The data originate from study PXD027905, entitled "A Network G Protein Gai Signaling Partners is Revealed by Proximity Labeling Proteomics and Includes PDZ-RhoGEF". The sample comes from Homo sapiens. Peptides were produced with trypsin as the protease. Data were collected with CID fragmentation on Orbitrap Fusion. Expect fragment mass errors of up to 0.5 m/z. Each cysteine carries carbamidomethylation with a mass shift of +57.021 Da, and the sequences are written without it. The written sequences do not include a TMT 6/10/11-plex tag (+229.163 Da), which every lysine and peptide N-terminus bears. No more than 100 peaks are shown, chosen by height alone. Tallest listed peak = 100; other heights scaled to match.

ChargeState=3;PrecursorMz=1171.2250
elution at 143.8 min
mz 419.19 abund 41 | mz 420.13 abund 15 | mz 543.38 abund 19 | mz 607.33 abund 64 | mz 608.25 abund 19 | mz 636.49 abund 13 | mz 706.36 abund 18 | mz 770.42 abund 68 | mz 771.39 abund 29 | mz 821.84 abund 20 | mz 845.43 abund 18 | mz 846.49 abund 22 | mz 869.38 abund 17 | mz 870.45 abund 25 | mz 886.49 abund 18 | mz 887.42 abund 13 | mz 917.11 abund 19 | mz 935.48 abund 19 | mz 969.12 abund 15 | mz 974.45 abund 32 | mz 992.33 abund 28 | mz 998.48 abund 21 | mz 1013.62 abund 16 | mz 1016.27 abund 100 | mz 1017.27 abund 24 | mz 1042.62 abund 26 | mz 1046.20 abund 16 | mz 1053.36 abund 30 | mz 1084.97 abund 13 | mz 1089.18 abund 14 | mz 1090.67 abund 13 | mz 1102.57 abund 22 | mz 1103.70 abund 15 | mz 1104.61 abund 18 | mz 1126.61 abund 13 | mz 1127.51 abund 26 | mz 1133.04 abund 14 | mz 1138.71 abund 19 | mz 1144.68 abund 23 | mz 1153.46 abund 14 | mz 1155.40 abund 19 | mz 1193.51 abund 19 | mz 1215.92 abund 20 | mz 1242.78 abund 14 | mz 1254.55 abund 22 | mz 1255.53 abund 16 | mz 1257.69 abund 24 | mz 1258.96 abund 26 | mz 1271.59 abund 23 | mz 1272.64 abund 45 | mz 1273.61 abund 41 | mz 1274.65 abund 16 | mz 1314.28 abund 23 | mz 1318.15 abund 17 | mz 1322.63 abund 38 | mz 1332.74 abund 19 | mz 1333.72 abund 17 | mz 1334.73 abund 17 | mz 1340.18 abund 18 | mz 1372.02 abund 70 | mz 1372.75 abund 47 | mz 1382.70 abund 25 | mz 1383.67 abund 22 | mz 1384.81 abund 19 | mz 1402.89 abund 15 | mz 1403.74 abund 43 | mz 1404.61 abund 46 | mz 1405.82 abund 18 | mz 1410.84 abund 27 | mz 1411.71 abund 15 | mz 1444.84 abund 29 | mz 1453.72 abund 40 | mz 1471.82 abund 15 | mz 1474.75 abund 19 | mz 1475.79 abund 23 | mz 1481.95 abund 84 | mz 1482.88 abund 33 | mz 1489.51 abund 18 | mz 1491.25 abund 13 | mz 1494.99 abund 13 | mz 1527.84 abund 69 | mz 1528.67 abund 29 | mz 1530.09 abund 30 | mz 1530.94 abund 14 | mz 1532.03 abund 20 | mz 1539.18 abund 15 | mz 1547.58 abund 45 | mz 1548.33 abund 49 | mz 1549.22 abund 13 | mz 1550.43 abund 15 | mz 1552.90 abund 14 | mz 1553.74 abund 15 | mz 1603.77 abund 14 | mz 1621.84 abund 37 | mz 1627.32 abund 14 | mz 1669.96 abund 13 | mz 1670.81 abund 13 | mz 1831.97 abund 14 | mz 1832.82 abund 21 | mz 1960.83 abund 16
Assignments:
419.19: y3 +M(+15.99)PR
607.33: y5 +GM
770.42: y6 +Y
869.38: y7 +V
998.48: y8 +E
1126.61: y9 +Q
1254.55: y10 +Q
1382.70: y11 +Q
1552.90: y13 +AV
886.49: b6
1102.57: b8 +SE
1272.64: b10 +GL
1403.74: b11 +M
1474.75: b12 +A
1603.77: b13 +E
1831.97: b15 +EV
1016.27: b17 2+ +QA
1193.51: b20 2+ +VQQ
1257.69: b21 2+ +Q
1322.63: b22 2+ +E
1372.02: b23 2+ +V
1547.58: b26 2+ +YGM
1481.95: b25 2+ or y12
420.13: y3 M+1
608.25: y5 M+1
771.39: y6 M+1
1103.70: b8 M+1
1255.53: y10 M+1
1273.61: b10 M+1
1383.67: y11 M+1
1404.61: b11 M+1
1553.74: y13 M+1
Peptide call: VAEDLESEGLMAEEVQAVQQQEVYGMM(+15.99)PR, 70% or VAEDLESEGLMAEEVQAVQQQEVYGM(+15.99)MPR, 25%
The fragments leave the site open.
Organism: Homo sapiens
Observed mass: 3510.653 Da